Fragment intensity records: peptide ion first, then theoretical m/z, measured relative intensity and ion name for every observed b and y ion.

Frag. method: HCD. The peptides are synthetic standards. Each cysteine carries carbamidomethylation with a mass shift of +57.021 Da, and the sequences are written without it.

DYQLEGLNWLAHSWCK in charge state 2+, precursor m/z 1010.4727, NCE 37
147.113	11	y1
279.098	83	b2
307.143	64	y2
407.156	100	b3
493.223	40	y3
520.240	18	b4
580.255	56	y4
601.282	4	y9^2
649.283	2	b5
706.304	7	b6
717.314	73	y5
788.351	61	y6
901.435	27	y7
1087.514	15	y8
1119.510	4	b9
1201.557	22	y9
1314.641	6	y10
1371.663	23	y11
1500.705	10	y12
1613.789	6	y13

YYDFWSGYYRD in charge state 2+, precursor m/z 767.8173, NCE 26
290.146	6	y2
327.134	21	b2
442.161	55	b3
453.209	11	y3
589.229	9	b4
673.294	31	y5
760.326	100	y6
775.309	9	b5
946.405	86	y7
1093.474	46	y8
1208.501	99	y9
1371.564	16	y10

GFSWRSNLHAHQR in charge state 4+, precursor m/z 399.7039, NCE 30
175.119	19	y1
205.097	7	b2
220.622	10	y3^2
256.140	8	y4^2
303.178	12	y2
324.670	15	y5^2
381.212	2	y6^2
435.562	12	y10^3
440.236	28	y3
464.573	100	y11^3
481.749	2	y8^2
511.274	53	y4
648.332	9	y5

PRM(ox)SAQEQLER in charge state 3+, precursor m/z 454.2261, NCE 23
175.119	48	y1
244.618	5	b4^2
254.161	13	b2
273.156	6	y4^2
280.136	30	b5^2
304.162	80	y2
337.677	7	y5^2
344.166	95	b6^2
401.706	11	y6^2
408.687	63	b7^2
417.246	69	y3
472.716	49	b8^2
529.258	7	b9^2
545.304	96	y4
554.259	13	y9^2
559.266	40	b5
593.780	14	b10^2
632.309	18	y10^2
674.347	100	y5
687.324	20	b6
802.405	17	y6

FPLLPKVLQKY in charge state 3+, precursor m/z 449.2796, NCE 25
182.081	8	y1
245.128	12	b2
276.163	1	y4^2
310.176	10	y2
325.697	6	y5^2
348.726	2	b6^2
358.213	5	b3
389.745	1	y6^2
398.260	3	b7^2
438.271	35	y7^2
454.802	1	b8^2
471.297	5	b4
494.813	20	y8^2
551.355	47	y9^2
568.349	1	b5
582.879	2	b10^2
599.882	100	y10^2
650.387	7	y5
696.444	3	b6
778.482	2	y6
795.513	1	b7
875.535	23	y7
908.597	1	b8
988.619	4	y8
1036.655	1	b9
1101.703	1	y9